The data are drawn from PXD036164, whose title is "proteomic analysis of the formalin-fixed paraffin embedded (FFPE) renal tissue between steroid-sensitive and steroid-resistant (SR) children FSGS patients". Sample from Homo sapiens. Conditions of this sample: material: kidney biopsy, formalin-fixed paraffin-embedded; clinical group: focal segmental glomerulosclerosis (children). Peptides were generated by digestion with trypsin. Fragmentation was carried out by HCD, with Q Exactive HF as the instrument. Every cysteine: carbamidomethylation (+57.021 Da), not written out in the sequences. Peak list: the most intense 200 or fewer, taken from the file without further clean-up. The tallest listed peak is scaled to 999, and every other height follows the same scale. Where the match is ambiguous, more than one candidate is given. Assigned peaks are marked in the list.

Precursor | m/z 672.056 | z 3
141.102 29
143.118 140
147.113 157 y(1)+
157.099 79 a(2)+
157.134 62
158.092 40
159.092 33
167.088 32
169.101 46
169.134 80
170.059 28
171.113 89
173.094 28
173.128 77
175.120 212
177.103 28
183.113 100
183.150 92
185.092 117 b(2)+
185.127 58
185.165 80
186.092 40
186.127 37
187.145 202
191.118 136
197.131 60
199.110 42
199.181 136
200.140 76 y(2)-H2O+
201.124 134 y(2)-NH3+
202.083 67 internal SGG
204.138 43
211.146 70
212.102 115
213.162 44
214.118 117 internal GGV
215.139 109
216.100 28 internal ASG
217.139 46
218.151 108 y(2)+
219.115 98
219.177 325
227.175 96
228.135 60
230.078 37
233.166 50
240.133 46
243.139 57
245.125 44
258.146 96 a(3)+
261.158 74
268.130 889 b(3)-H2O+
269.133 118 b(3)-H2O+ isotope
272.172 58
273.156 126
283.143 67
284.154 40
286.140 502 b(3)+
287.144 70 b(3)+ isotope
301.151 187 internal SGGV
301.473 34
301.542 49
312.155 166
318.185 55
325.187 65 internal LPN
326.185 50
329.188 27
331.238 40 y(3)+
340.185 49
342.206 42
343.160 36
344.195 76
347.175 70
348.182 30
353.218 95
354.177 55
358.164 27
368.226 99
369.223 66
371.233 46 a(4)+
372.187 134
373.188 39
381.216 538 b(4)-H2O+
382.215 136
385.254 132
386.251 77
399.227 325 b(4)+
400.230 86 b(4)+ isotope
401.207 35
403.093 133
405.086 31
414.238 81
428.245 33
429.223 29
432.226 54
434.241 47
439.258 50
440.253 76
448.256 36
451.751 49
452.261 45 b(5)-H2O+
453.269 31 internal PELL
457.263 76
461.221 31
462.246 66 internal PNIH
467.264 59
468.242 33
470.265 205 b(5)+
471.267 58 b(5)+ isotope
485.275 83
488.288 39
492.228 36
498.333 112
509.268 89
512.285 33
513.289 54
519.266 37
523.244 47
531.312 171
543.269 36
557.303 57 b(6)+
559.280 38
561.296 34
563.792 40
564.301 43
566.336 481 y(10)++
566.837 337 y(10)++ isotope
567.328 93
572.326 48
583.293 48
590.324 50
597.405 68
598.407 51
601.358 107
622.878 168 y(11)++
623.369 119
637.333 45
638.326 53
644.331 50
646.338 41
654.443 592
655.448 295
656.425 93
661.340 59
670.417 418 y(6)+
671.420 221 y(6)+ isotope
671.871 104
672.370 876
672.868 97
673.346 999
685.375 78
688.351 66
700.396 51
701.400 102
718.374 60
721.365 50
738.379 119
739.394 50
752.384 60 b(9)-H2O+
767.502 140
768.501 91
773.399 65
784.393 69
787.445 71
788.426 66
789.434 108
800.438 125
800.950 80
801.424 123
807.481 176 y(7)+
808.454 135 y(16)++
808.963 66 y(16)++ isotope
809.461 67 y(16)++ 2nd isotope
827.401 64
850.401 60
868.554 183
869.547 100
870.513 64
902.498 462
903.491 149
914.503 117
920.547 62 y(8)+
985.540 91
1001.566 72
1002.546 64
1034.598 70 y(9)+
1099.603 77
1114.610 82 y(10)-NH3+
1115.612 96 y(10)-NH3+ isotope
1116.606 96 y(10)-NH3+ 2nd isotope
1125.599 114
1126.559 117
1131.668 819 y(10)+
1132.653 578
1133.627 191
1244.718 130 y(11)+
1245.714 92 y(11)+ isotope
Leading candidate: [Formyl]-GVTIASGGVLPNIHPELLAK
Reliability: highly likely, 90%
Competing matches: none in contention
PTMs: formylation on the N-terminus | Elemental formula: C91H152N24O27 | Monoisotopic mass: 2013.1259 Da | Species: Homo sapiens | Observed mass: 2013.146 Da | Residues whose order the peaks leave open: G1-V2, G7-V9, P15-L17